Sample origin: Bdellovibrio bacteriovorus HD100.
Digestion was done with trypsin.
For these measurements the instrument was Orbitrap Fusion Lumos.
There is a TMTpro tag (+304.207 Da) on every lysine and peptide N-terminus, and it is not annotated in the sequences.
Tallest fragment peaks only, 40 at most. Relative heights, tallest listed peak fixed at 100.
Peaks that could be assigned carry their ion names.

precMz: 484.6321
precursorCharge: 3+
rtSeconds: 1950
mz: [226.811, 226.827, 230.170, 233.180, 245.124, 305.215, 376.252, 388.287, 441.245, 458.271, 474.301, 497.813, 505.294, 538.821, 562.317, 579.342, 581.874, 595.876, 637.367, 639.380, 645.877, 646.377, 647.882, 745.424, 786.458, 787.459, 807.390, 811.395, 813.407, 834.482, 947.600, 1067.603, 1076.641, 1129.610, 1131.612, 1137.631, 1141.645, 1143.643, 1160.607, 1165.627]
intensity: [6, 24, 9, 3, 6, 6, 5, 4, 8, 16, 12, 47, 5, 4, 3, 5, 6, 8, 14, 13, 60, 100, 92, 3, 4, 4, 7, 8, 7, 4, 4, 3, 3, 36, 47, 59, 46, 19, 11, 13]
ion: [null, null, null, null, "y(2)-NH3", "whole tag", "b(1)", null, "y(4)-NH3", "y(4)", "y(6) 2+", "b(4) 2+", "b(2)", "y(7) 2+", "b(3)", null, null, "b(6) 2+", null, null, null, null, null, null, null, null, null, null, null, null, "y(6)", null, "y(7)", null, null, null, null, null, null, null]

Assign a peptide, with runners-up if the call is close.
- AEGKPVSR, 0.99

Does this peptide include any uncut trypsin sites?
There are none.

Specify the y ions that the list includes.
y4, y6 and y7.

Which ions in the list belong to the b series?
b1, b2, b3, b4 and b6.

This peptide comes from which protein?
Large ribosomal subunit protein bL33 (rpmG, A0A1Z3N7D4), residues 19 to 26.